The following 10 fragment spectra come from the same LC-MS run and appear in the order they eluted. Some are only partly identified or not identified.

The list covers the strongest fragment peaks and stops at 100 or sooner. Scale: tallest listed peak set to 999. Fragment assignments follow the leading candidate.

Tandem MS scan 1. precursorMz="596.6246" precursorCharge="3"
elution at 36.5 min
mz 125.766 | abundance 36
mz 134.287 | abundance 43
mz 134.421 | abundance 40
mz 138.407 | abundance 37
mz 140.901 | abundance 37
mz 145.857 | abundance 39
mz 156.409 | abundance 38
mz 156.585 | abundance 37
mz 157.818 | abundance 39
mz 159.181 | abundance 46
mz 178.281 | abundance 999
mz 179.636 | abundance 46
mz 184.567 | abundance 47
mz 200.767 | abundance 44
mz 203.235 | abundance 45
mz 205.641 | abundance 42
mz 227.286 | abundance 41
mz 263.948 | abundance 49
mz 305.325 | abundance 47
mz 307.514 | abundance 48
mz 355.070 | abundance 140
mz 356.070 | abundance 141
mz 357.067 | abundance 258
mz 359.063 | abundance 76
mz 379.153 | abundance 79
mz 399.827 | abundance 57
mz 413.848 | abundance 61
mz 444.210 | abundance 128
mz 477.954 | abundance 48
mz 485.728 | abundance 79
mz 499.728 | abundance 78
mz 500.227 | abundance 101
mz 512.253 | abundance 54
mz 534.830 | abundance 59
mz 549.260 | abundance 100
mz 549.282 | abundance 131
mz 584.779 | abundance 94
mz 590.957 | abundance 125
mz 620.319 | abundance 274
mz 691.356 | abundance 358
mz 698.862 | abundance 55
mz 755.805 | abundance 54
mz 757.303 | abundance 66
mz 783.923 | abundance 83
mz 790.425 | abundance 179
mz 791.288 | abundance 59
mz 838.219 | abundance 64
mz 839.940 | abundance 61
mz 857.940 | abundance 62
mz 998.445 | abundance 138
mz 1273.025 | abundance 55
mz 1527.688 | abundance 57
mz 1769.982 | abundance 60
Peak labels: 549.282 y4, 620.319 y5, 691.356 y6, 790.425 y7, 757.303 b6, 379.153 b6++, 998.445 b8, 499.728 b8++, 549.260 b9++, 584.779 b10++
Candidates:
* IM[+15.9949]HM[+15.9949]PDLQVAATC[+71.0371]VR: 0.90
Organism: Bacillus subtilis

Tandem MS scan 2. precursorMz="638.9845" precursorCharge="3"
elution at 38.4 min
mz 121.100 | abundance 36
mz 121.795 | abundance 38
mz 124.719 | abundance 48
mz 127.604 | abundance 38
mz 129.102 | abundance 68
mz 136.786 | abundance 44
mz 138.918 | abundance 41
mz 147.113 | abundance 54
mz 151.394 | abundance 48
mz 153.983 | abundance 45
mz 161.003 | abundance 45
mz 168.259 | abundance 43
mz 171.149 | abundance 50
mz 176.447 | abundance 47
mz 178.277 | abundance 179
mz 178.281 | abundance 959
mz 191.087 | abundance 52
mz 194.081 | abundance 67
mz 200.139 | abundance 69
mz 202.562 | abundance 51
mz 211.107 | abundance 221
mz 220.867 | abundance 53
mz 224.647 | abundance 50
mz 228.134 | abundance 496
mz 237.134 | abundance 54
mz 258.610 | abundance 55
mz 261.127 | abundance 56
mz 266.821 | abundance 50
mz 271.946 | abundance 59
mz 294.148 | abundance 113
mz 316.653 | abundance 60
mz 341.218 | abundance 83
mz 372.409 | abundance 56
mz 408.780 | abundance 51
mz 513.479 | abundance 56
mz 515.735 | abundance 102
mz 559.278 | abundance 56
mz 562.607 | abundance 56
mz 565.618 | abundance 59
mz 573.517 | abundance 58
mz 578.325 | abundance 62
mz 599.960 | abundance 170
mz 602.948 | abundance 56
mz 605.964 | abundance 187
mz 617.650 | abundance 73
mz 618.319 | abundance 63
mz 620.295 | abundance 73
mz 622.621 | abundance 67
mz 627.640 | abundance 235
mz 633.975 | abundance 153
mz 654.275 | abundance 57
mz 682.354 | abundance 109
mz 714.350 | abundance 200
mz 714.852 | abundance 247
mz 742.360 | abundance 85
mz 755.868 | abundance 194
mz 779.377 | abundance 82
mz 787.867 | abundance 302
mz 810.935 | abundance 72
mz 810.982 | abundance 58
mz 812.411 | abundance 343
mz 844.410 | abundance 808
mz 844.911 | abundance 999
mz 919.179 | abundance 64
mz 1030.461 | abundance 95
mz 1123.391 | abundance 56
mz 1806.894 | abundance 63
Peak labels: 147.113 y1, 294.148 y2, 1030.461 y9, 515.735 y9++, 714.350 y14++, 787.867 y15++, 844.410 y16++, 605.964 y17+++, 228.134 b2, 341.218 b3, 129.102 y1-H2O, 682.354 y14-CH4SO++, 755.868 y15-CH4SO++, 812.411 y16-CH4SO++, 211.107 b2-NH3, 200.139 a2, 617.650 precursor-CH4SO+++, 714.852 y14++ isotope, 844.911 y16++ isotope
Candidates:
* VQLM[Oxidation]GGVALHDGNIAEM[Oxidation]K: 0.90
Mods: oxidation on M4 and oxidation on M17 | Formula: C80H135N23O27S2 | Calculated mass: 1913.9339 Da | Intensity explained: 54% | Backbone bonds with an ion: 7 of 17 | Organism: Bacillus subtilis

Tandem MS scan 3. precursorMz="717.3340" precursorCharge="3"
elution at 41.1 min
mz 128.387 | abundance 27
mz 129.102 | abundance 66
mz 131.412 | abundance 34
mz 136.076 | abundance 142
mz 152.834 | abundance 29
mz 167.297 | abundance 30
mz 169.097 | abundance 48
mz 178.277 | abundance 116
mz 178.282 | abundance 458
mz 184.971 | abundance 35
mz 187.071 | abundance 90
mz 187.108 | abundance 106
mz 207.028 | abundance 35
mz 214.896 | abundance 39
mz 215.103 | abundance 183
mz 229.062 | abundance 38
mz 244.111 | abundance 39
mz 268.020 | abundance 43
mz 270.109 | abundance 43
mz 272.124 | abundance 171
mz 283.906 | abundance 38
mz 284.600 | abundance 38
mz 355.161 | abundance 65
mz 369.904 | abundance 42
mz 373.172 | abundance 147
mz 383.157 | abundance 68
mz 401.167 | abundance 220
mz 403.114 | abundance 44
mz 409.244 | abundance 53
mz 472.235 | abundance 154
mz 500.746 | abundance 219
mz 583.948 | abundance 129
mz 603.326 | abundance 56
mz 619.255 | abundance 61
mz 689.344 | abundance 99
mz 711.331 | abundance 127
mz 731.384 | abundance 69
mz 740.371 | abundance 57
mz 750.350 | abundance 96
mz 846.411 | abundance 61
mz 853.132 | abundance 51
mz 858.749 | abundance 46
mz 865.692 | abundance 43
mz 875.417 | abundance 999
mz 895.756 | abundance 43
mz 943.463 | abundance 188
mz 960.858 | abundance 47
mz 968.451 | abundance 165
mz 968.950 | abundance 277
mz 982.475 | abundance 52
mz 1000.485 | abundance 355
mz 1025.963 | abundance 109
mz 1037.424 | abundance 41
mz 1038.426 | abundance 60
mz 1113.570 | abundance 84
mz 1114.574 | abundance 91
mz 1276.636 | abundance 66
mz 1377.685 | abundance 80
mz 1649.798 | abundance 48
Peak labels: 409.244 y3, 603.326 y5, 731.384 y7, 846.411 y8, 943.463 y9, 472.235 y9++, 1000.485 y10, 500.746 y10++, 1113.570 y11, 1276.636 y12, 1377.685 y13, 689.344 y13++, 875.417 y16++, 968.451 y18++, 1025.963 y19++, 215.103 b2, 272.124 b3, 401.167 b4, 1037.424 b9, 129.102 y1-H2O, 982.475 y10-H2O, 383.157 b4-H2O, 187.108 a2, 373.172 a4, 711.331 precursor-H2O+++, 187.071 int GE, 270.109 int GPD, 750.350 int PC[+71.0371]TTYI, 136.076 immonium Y, 968.950 y18++ isotope, 1114.574 y11 isotope
Candidates:
* VDGEPC[+71.0371]TTYIGPDGAGHYVK: 0.90
Organism: Bacillus subtilis

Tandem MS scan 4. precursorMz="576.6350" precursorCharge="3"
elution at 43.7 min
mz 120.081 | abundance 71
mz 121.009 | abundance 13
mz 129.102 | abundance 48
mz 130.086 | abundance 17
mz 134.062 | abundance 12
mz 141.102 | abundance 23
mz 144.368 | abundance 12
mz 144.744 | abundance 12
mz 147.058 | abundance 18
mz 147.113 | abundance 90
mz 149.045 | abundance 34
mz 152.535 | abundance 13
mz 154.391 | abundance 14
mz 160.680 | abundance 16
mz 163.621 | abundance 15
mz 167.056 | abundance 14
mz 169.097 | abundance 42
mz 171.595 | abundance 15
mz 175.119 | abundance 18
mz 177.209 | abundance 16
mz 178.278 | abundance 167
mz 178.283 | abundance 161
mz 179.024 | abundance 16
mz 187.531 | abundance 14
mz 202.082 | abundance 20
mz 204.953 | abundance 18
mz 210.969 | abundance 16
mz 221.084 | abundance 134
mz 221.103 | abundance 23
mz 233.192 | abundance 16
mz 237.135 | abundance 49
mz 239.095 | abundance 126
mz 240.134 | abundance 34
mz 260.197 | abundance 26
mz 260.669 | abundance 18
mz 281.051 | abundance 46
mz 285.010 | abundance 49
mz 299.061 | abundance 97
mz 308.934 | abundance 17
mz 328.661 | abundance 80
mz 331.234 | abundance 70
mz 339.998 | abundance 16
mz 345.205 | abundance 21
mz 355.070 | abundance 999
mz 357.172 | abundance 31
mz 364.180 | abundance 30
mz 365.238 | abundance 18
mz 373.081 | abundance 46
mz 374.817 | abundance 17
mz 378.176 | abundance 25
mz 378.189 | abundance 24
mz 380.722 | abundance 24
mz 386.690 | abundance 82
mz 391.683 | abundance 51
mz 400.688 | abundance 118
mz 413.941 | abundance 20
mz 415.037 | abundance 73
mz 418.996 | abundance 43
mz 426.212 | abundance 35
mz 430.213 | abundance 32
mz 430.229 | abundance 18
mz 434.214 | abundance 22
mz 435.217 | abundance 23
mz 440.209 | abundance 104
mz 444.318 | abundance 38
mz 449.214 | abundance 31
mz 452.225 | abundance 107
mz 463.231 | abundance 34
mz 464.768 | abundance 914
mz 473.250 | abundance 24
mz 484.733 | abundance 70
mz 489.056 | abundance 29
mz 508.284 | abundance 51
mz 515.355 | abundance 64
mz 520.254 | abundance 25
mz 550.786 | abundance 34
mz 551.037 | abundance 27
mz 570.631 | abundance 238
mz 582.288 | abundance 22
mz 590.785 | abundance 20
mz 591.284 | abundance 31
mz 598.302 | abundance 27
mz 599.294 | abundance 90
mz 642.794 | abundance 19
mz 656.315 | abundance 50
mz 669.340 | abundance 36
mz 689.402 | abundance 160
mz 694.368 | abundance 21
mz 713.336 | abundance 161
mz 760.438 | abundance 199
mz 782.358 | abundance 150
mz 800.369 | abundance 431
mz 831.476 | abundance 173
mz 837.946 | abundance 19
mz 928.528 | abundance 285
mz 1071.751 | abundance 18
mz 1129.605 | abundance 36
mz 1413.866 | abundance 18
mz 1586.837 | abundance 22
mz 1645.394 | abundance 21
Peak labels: 147.113 y1, 260.197 y2, 331.234 y3, 444.318 y4, 515.355 y5, 689.402 y6, 345.205 y6++, 760.438 y7, 380.722 y7++, 831.476 y8, 928.528 y9, 464.768 y9++, 508.284 y10++, 1129.605 y12, 237.135 b2, 452.225 b4, 599.294 b5, 656.315 b6, 328.661 b6++, 713.336 b7, 357.172 b7++, 800.369 b8, 400.688 b8++, 449.214 b9++, 484.733 b10++, 520.254 b11++, 642.794 b13++, 129.102 y1-H2O, 130.086 y1-NH3, 434.214 b4-H2O, 782.358 b8-H2O, 391.683 b8-H2O++, 440.209 b9-H2O++, 570.631 precursor-H2O+++, 141.102 int PA-CO, 169.097 int PA, 202.082 int GGS, 240.134 int PAA, 430.213 int AC[+71.0371]AL, 598.302 int PAAC[+71.0371]AL, 120.081 immonium F
Candidates:
* HVNTFGGSPAAC[+71.0371]ALALK: 0.90
Organism: Bacillus subtilis

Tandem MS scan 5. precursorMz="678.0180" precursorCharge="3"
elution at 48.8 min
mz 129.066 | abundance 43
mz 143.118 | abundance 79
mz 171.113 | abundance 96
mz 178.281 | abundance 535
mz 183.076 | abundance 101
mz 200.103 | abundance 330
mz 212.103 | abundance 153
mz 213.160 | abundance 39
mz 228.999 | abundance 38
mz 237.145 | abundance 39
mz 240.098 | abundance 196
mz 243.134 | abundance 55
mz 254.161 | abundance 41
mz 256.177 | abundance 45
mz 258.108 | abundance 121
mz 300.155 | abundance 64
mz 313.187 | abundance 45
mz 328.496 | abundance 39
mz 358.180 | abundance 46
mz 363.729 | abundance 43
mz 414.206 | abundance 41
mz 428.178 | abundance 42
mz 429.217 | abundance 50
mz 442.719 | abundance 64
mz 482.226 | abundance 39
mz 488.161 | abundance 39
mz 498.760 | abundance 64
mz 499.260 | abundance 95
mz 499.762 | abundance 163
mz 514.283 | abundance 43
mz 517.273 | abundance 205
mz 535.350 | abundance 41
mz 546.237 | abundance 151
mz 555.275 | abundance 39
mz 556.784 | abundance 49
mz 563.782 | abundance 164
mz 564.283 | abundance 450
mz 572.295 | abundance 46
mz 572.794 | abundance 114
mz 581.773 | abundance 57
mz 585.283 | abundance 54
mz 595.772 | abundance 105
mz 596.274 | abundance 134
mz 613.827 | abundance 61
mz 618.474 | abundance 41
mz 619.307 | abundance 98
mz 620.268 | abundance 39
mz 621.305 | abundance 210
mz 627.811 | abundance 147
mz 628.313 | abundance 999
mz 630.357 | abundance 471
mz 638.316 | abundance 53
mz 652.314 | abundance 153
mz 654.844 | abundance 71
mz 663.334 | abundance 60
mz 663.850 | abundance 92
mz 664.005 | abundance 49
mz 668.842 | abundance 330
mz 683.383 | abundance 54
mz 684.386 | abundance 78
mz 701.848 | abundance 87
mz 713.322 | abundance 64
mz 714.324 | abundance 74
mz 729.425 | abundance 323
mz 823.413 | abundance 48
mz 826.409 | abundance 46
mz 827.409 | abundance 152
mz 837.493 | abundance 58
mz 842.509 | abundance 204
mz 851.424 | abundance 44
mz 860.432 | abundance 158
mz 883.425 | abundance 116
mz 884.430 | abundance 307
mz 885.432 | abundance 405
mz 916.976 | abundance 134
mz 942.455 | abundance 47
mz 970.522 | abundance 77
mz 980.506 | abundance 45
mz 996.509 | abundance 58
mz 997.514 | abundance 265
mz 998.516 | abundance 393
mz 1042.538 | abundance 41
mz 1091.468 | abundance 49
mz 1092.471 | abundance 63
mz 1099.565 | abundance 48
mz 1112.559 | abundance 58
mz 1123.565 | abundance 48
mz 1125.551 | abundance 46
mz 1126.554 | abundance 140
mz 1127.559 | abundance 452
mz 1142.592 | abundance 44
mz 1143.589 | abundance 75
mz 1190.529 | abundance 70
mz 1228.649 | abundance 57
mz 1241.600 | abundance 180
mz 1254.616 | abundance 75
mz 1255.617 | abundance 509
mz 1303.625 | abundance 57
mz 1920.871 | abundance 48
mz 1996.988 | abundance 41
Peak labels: 517.273 y4, 630.357 y5, 729.425 y6, 842.509 y7, 1228.649 y11, 860.432 y15++, 916.976 y16++, 200.103 b2, 313.187 b3, 1091.468 b10, 546.237 b10++, 1190.529 b11, 595.772 b11++, 1303.625 b12, 652.314 b12++, 701.848 b13++, 256.177 y2-H2O, 499.260 y4-H2O, 851.424 y15-H2O++, 183.076 b2-NH3, 596.274 b11++ isotope, 1092.471 b10 isotope
Candidates:
* AQISEM[Oxidation]KDGDVLVLENVR: 0.90
Mods: oxidation on M6 | Formula: C85H146N24O31S | Calculated mass: 2031.0307 Da | Intensity explained: 24% | Backbone bonds with an ion: 8 of 17 | Organism: Bacillus subtilis

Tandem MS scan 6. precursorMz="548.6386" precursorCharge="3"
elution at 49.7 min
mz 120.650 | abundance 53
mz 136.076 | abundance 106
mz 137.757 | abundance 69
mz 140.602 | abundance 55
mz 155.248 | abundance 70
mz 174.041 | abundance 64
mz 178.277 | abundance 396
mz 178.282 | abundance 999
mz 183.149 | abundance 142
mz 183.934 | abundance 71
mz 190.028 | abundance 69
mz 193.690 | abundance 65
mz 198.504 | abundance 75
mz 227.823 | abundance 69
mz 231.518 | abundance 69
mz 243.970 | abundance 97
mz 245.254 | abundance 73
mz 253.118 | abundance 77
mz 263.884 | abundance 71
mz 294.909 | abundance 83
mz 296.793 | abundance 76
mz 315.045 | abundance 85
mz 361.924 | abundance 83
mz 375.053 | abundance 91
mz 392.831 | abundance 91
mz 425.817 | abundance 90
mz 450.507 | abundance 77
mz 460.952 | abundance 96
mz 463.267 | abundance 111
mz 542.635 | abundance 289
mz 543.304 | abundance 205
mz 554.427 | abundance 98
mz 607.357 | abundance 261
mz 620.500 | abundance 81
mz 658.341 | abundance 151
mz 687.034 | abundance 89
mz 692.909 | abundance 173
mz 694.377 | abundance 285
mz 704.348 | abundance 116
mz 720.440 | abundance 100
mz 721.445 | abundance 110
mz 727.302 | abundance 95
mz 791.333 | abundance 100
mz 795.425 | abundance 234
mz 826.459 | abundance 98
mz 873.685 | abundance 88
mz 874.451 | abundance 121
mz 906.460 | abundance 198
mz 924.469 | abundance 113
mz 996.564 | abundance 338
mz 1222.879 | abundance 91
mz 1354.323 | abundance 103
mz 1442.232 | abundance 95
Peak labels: 694.377 y6, 795.425 y7, 924.469 y8, 607.357 b6, 720.440 b7, 906.460 y8-H2O, 542.635 precursor-H2O+++, 136.076 immonium Y
Candidates:
* VVHSALLETGDYLVK: 0.90
Mods: none | Formula: C75H122N18O23 | Calculated mass: 1642.8930 Da | Intensity explained: 22% | Backbone bonds with an ion: 4 of 14 | Organism: Bacillus subtilis

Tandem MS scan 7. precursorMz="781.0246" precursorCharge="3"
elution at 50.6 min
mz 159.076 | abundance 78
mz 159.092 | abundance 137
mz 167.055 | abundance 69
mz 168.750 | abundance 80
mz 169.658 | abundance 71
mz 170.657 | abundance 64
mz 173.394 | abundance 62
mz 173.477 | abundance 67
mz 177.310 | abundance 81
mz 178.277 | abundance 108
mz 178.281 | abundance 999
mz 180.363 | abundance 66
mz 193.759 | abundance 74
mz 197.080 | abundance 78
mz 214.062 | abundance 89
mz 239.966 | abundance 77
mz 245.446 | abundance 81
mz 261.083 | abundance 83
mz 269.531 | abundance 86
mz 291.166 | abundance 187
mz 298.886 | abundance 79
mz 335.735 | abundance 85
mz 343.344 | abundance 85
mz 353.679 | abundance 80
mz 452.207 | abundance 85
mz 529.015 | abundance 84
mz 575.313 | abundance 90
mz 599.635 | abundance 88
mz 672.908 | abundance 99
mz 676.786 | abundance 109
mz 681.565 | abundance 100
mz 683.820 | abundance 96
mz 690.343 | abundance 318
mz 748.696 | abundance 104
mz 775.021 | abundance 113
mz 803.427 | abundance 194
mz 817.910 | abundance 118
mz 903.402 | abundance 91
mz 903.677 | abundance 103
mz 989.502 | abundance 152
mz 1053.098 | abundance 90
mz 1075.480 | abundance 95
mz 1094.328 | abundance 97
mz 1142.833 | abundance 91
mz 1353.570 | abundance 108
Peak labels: nothing assigned
Candidates: unidentified

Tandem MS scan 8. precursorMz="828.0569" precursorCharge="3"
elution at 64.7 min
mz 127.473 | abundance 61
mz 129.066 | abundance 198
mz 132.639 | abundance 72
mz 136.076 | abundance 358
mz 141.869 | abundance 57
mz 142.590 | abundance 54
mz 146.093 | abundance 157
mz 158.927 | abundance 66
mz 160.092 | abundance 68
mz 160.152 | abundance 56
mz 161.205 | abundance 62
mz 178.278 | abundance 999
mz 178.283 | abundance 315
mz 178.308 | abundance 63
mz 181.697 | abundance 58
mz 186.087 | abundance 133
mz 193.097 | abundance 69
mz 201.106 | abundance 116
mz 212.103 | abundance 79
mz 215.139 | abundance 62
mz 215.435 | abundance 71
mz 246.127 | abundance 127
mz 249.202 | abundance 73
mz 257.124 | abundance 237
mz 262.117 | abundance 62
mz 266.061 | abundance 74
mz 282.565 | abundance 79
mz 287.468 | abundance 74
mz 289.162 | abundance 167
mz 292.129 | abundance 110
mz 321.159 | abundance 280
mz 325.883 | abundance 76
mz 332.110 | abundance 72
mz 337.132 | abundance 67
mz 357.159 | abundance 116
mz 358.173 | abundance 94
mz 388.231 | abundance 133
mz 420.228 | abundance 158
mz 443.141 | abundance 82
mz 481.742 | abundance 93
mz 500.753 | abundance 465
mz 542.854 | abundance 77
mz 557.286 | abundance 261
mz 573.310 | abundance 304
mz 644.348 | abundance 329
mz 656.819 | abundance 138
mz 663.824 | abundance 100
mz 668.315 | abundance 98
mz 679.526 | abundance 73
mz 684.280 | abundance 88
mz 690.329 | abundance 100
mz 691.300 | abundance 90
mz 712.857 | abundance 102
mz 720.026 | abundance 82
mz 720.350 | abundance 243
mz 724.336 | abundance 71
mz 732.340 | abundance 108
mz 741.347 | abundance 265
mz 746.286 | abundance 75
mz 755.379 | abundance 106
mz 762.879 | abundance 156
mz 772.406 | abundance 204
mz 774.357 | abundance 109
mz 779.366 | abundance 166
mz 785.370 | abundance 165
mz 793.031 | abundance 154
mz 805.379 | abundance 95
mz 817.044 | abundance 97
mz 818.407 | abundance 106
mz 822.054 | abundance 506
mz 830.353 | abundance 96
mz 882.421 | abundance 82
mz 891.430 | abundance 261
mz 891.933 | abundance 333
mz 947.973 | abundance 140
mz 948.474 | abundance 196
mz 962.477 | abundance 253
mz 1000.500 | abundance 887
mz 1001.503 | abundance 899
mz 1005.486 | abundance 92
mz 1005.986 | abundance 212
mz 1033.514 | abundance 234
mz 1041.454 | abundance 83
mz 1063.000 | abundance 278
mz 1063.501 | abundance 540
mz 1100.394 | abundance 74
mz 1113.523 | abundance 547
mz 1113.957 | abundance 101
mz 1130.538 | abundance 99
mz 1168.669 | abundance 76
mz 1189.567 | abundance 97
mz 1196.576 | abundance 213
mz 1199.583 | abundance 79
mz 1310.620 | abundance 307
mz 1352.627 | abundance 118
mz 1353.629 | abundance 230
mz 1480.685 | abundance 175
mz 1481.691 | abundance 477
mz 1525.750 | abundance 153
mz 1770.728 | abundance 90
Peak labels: 321.159 y2, 420.228 y3, 557.286 y4, 720.350 y5, 962.477 y7, 481.742 y7++, 1033.514 y8, 1196.576 y9, 1310.620 y10, 762.879 y12++, 891.430 y14++, 947.973 y15++, 1005.486 y16++, 1063.000 y17++, 1113.523 y18++, 785.370 y19+++, 129.066 b2, 257.124 b3, 358.173 b4, 830.353 b8, 882.421 y14-H2O++, 684.280 b7-NH3, 1041.454 b10-H2O, 822.054 precursor-H2O+++, 332.110 int TDD, 136.076 immonium Y, 891.933 y14++ isotope, 948.474 y15++ isotope, 1005.986 y16++ isotope, 1063.501 y17++ isotope
Candidates:
* AGQTDDLEQTINYAELYHVC[+71.0371]K: 0.90
Organism: Bacillus subtilis

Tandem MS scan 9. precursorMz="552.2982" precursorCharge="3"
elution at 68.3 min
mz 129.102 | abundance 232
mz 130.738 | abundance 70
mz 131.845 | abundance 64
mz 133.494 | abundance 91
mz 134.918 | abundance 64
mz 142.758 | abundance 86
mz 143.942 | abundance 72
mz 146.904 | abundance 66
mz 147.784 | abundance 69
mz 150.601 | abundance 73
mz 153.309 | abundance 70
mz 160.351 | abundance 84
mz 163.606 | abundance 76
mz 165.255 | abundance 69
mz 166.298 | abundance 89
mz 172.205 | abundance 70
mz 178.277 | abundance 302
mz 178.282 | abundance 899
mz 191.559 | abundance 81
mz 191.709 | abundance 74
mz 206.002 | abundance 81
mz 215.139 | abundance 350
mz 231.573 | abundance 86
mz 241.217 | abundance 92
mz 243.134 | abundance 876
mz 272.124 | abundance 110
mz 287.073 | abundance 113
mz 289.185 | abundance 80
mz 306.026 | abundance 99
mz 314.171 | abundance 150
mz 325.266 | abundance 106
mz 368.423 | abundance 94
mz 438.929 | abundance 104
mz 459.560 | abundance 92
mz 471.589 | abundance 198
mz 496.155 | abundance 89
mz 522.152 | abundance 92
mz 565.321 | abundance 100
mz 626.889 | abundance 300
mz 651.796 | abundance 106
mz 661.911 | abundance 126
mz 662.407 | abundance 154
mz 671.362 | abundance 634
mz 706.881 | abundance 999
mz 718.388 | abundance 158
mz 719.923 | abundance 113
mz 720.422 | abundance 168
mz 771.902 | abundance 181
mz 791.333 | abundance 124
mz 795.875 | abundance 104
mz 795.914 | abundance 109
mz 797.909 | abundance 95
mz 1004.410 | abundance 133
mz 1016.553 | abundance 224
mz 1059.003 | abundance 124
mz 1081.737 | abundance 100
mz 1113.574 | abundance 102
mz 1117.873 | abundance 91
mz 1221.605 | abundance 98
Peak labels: 718.388 y6, 1016.553 y9, 565.321 y10++, 671.362 y12++, 706.881 y13++, 471.589 y13+++, 243.134 b2, 314.171 b3, 129.102 y1-H2O, 215.139 a2
Candidates:
* LEAPDIGQLFHSSLK: 0.90
Mods: none | Formula: C75H119N19O23 | Calculated mass: 1653.8726 Da | Intensity explained: 40% | Backbone bonds with an ion: 5 of 14 | Organism: Bacillus subtilis

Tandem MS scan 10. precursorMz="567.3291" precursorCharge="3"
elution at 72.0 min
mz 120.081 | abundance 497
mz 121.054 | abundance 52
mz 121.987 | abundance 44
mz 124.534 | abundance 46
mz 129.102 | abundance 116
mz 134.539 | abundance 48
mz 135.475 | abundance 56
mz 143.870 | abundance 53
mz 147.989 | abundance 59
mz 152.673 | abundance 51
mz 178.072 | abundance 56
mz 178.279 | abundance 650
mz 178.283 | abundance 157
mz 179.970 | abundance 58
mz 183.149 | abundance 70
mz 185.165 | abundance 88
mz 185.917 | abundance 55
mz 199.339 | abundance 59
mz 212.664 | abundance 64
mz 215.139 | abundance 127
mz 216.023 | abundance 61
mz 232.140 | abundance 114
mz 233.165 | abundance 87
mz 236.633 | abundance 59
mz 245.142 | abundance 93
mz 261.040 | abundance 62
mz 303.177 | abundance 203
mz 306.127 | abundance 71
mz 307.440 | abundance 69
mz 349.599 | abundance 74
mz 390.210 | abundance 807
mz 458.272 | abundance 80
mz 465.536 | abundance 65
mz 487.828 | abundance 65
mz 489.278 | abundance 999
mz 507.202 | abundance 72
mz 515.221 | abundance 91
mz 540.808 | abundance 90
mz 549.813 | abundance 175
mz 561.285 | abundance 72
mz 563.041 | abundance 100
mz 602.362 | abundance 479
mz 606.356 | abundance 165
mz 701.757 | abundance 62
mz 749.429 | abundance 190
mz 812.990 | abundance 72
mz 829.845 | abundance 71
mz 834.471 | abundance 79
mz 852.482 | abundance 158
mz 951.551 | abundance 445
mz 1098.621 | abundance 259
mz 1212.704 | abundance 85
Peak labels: 232.140 y2, 303.177 y3, 390.210 y4, 489.278 y5, 245.142 y5++, 602.362 y6, 749.429 y7, 852.482 b8, 951.551 b9, 1098.621 b10, 549.813 b10++, 606.356 b11++, 834.471 b8-H2O, 540.808 b10-H2O++, 215.139 a2, 120.081 immonium F
Candidates:
* ELGLKPVDVFLVSAGR: 0.90
Mods: none | Formula: C78H130N20O22 | Calculated mass: 1698.9669 Da | Intensity explained: 61% | Backbone bonds with an ion: 7 of 15 | Organism: Bacillus subtilis

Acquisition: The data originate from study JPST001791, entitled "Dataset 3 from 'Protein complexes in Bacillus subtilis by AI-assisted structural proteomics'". This one is from Bacillus subtilis subsp. subtilis str. 168. Sample conditions: strain: 168; material: cells, soluble proteome; treatment: in-cell crosslinking with DSSO; extract: crosslinked peptides enriched by cation exchange and size exclusion chromatography. Enzyme: trypsin. MS used: Orbitrap Fusion Lumos.